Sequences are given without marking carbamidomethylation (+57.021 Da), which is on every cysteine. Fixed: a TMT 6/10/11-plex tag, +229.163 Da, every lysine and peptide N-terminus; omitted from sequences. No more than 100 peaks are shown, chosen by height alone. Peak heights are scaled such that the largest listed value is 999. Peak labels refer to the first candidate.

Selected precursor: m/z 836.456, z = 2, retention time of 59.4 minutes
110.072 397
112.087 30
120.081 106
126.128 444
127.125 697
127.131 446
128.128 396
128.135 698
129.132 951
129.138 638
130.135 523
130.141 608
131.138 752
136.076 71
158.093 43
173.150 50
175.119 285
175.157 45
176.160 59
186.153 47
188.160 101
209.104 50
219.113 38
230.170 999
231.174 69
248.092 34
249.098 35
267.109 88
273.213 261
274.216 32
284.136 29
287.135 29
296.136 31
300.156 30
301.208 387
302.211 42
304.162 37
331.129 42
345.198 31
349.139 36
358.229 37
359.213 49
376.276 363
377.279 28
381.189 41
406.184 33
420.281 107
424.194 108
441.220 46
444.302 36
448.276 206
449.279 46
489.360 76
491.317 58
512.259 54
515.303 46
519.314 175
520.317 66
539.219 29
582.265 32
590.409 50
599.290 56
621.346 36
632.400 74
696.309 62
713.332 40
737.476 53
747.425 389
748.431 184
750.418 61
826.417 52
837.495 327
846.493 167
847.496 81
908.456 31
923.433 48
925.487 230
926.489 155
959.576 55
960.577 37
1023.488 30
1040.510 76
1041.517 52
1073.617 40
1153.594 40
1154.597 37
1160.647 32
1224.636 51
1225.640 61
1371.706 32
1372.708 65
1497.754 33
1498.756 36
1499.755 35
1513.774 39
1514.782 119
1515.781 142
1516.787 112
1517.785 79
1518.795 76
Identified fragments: 175.119 y(1) +R, 304.162 y(2) +E, 441.220 y(3) +H, 512.259 y(4) +A, 599.290 y(5) +S, 713.332 y(6) +N, 826.417 y(7) +I, 925.487 y(8) +V, 1040.510 y(9) +D, 1153.594 y(10) +L, 1224.636 y(11) +A, 1371.706 y(12) +F, 301.208 b(1) +A, 448.276 b(2) +F, 519.314 b(3) +A, 632.400 b(4) +L, 747.425 b(5) +D, 846.493 b(6) +V, 959.576 b(7) +I, 1073.617 b(8) +N, 1160.647 b(9) +S, 158.093 y(1)-NH3, 287.135 y(2)-NH3, 424.194 y(3)-NH3, 582.265 y(5)-NH3, 696.309 y(6)-NH3, 908.456 y(8)-NH3, 1023.488 y(9)-NH3, 273.213 a(1), 420.281 a(2), 491.317 a(3), 209.104 int. AH, 219.113 int. FA, 249.098 int. HE-H2O, 267.109 int. HE, 296.136 int. SAH, 300.156 int. ALD, 110.072 immonium H, 112.087 immonium R-NH3, 120.081 immonium F, 230.170 whole tag, 126.128 reporter ion, 127.125 reporter ion, 127.131 reporter ion, 128.128 reporter ion, 128.135 reporter ion, 129.132 reporter ion, 129.138 reporter ion, 130.135 reporter ion, 130.141 reporter ion, 131.138 reporter ion, 231.174 whole tag iso1, 274.216 a(1) iso1, 302.211 b(1) iso1, 449.279 b(2) iso1, 520.317 b(3) iso1, 748.431 b(5) iso1, 847.496 b(6) iso1, 926.489 y(8) iso1, 960.577 b(7) iso1, 1041.517 y(9) iso1, 1154.597 y(10) iso1, 1225.640 y(11) iso1
Candidate: AFALDVINSAHER, 0.99
Backbone bonds with an ion: 12 of 12
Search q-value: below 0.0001
Order taken from the database: none

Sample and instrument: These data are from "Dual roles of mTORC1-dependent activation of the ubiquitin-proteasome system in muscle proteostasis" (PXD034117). Species: Mus musculus. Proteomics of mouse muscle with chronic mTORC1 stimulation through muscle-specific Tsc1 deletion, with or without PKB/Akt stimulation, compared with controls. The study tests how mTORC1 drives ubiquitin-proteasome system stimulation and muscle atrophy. Enzyme used for proteolysis: trypsin. Instrument for these spectra: Q Exactive HF.